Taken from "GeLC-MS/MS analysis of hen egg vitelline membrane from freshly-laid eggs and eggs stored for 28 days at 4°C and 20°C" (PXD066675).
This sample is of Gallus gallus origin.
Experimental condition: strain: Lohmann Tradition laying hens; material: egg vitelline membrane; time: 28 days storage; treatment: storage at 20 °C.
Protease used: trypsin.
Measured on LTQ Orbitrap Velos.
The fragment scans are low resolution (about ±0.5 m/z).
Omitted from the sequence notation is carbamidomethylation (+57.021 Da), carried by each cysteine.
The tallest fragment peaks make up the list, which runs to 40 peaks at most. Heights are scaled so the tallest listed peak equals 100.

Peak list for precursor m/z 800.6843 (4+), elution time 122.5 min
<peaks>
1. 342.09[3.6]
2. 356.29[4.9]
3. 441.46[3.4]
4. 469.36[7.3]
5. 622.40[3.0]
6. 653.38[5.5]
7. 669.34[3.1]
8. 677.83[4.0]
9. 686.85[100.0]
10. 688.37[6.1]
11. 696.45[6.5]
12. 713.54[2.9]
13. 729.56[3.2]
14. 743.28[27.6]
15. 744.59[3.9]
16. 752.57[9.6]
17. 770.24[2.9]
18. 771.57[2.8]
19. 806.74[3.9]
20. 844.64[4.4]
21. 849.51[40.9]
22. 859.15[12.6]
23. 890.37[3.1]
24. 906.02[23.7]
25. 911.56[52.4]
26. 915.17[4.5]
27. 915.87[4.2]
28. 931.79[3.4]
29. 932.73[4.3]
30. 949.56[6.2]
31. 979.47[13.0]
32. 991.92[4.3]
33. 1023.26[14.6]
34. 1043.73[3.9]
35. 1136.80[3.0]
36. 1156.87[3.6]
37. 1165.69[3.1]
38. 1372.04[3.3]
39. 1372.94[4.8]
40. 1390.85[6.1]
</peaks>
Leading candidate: ILELPYASGDLSMLVLLPDEVSGLERIEK (very likely)
Modifications: none | Error: -0.5 ppm | Intensity explained: 58% | Order taken from the database: I1-E3, P5-Y6, A7-M13, V15-L17, P18-V21, G23-K29
Ion assignments: b3 356.29; b4 469.36; y12++ 686.85; b6 729.56; y13++ or b14-H2O++ 743.28; b14++ 752.57; y7 844.64; y16++ or b17-H2O++ 906.02; y25+++ 911.56; b17++ 915.17; y8 931.79; b13 1390.85